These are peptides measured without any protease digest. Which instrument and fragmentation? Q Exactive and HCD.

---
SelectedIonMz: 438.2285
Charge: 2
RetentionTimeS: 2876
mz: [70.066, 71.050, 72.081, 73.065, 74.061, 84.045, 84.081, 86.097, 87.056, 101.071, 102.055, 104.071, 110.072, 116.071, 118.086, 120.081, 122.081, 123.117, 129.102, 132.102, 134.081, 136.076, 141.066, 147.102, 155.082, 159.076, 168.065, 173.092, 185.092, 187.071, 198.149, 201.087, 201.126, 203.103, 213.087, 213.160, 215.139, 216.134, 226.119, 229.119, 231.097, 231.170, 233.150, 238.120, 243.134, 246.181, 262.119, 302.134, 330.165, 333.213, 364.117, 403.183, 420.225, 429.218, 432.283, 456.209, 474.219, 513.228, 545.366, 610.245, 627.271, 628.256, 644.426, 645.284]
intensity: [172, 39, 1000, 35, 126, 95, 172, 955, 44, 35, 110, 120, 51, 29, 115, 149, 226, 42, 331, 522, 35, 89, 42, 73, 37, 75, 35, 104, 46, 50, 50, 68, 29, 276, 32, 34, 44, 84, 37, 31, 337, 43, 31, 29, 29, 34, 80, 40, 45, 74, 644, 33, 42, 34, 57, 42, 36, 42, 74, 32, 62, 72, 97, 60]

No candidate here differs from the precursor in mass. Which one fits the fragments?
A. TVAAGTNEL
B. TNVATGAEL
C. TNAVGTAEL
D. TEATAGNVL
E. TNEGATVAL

Answer: D, TEATAGNVL.

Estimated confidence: 0.99
Annotation: 72.081 = imm(V), 74.061 = a1, 84.045 = imm(E-H2O), 86.097 = imm(L/I), 87.056 = imm(N), 102.055 = imm(E), 132.102 = y1, 155.082 = internal AT-H2O, 173.092 = internal AT, 201.087 = internal EA, 203.103 = a2, 213.087 = b2-H2O, 213.160 = y2-H2O, 231.097 = b2, 231.170 = y2, 302.134 = b3, 403.183 = b4, 429.218 = precursor-H2O^2+, 456.209 = b5-H2O, 474.219 = b5, 513.228 = b6-H2O, 627.271 = b7-H2O, 628.256 = b7-NH3, 645.284 = b7